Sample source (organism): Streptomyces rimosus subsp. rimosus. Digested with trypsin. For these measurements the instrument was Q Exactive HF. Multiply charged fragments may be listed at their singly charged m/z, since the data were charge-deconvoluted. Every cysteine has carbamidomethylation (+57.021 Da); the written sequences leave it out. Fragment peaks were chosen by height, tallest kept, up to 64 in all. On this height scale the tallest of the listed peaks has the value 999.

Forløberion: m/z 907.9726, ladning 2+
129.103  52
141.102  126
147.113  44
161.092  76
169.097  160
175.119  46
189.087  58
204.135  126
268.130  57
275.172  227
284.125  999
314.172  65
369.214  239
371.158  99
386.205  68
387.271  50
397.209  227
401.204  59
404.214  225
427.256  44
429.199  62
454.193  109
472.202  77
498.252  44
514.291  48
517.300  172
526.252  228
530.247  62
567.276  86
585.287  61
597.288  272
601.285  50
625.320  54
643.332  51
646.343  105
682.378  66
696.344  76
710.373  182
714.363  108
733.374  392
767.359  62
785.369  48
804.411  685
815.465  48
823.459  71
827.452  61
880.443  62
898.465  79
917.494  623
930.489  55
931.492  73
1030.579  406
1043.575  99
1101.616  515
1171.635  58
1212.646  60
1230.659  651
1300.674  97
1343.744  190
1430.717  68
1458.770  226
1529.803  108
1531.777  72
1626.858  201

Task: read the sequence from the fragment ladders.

The precursor at m/z 907.9726 with charge 2+ has a neutral mass of 1813.931 Da.

y fragments, read from the C-terminus, starting with one water and one proton (19.018):
y1 147.113: +128.095 = K
y2 204.135: +57.022 = G
y3 275.172: +71.037 = A
y4 404.214: +129.042 = E
y5 517.300: +113.086 = L/I
y6 646.343: +129.043 = E
y7 733.374: +87.031 = S
y8 804.411: +71.037 = A
y9 917.494: +113.083 = L/I
y10 1030.579: +113.085 = L/I
y11 1101.616: +71.037 = A
y12 1230.659: +129.043 = E
y13 1343.744: +113.085 = L/I
y14 1458.770: +115.026 = D
y15 1529.803: +71.033 = A
y16 1626.858: +97.055 = P
From the last y ion to the intact peptide (MH+): 188.08 = a gap that fits G + M, or S + T (order open)

Series: b; read from: N-terminus; start: a proton (1.007):
b2 189.087: +188.080 = a gap that fits G + M, or S + T (order open)
b? 472.202: +283.115 = a gap that fits P + W (order open)
b? 585.287: +113.085 = L/I
b? 785.369: +200.082 = a gap that fits A + E (order open)

Reading, N- to C-terminus: (188.080 Da)PADLEALLASELEAGK (unresolved stretches are given as masses). Each L may be isoleucine.

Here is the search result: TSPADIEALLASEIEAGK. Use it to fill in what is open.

188.080: TS, 188.080 by calculation
Calculated mass 1813.931 Da; observed 1813.931 Da.

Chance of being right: 99%
Assignments: 284.125: internal PAD | 804.411: y8 | 1230.659: y12 | 917.494: y9 | 1101.616: y11 | 1030.579: y10 | 733.374: y7 | 597.288: internal PADIEA | 526.252: internal PADIE | 275.172: y3 | 397.209: internal PADI | 1458.770: y14 | 404.214: y4 | 1626.858: y16 | 1343.744: y13 | 517.300: y5 | 169.097: internal PA | 204.135: y2 | 141.102: internal PA-CO | 454.193: b5-H2O | 1529.803: y15 | 646.343: y6 | 371.158: internal SPAD | 567.276: b6-H2O | 472.202: b5 | 161.092: a2 | 386.205: y4-H2O | 314.172: internal IEA | 880.443: b9-H2O | 767.359: b8-H2O | 429.199: internal ADIE | 585.287: b6 | 1212.646: y12-H2O | 401.204: internal LASE | 189.087: b2 | 268.130: b3-H2O | 129.103: y1-H2O | 785.369: b8 | 147.113: y1 | 427.256: internal IEAL